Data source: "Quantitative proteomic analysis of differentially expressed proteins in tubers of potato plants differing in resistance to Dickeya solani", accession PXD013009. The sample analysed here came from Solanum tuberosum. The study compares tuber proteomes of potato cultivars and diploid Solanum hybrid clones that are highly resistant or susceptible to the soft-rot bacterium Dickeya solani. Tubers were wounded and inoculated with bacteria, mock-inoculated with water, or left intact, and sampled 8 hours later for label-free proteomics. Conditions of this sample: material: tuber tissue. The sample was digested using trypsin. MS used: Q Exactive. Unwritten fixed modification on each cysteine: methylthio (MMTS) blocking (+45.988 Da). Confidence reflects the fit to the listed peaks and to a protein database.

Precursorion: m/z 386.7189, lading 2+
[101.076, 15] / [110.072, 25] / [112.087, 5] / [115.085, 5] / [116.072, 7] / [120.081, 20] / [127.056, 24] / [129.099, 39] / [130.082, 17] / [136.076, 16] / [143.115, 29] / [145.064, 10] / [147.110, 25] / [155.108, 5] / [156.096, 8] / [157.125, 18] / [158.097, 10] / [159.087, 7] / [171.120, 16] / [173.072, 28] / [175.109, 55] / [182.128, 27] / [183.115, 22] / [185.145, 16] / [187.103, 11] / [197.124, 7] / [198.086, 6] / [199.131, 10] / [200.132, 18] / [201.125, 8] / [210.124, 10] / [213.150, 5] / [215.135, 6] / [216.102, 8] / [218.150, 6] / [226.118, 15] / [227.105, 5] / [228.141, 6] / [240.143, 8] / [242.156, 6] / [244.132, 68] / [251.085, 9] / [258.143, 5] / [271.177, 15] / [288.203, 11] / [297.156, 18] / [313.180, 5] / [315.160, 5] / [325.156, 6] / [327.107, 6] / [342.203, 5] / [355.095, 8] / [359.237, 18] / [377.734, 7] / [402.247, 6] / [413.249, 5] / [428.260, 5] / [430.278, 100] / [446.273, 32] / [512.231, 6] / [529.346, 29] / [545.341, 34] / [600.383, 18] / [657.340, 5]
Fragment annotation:
imm(R-NH3): 112.087
y2-NH3: 271.177
y2: 288.203
y3: 359.237
y4-NH3: 413.249
y4: 430.278
y5: 529.346
y6: 600.383
Top hit: GDAVAAIR
Chance of being right: 98%
PTMs: none
Formula: C32H57N11O11
Monoisotopic mass: 771.4239 Da
Matched intensity: 20%
Bond coverage: 5 of 7
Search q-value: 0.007
Organism: Solanum tuberosum
Order not fixed by the main ion series: G1-D2, I7-R8